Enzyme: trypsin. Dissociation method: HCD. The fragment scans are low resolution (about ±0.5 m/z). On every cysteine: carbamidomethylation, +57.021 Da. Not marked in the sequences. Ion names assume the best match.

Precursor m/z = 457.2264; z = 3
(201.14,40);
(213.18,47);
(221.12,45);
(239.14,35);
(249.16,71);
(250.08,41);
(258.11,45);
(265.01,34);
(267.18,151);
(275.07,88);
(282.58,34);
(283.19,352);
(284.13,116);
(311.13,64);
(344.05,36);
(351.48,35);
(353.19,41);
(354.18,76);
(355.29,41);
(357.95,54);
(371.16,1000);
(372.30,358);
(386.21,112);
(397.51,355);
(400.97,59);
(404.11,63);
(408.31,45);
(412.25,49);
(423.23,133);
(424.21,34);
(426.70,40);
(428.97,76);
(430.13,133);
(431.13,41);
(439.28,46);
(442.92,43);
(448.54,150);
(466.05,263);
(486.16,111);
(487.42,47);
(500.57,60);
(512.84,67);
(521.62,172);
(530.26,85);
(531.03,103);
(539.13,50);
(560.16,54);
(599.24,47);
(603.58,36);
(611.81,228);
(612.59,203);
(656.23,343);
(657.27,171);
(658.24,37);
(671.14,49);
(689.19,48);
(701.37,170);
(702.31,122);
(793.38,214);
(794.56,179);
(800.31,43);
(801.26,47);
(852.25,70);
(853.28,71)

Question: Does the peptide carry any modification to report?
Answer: None to report.

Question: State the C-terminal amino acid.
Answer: The residue is arginine (R).

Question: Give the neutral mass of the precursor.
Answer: 1368.657 Da [(m/z − 1.00728) × 3].

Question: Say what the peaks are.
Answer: 371.16 -> y3 +PVR, 486.16 -> y4 +D, 599.24 -> y5 +I, 656.23 -> y6 +G, 793.38 -> y7 +H, 397.51 -> y7^2, 466.05 -> y8^2 +H, 530.26 -> y9^2 +E, 611.81 -> y10^2 +Y, 311.13 -> b2 +FY, 386.21 -> b6^2, 283.19 -> a2, 372.30 -> y3 iso1, 657.27 -> y6 iso1

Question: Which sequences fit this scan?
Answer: FYEHHGIDPVR
Confidence in the match: 99%

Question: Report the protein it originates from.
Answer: Penicillin-binding protein 1A/1B (ponA, P39793), residues 119 to 129.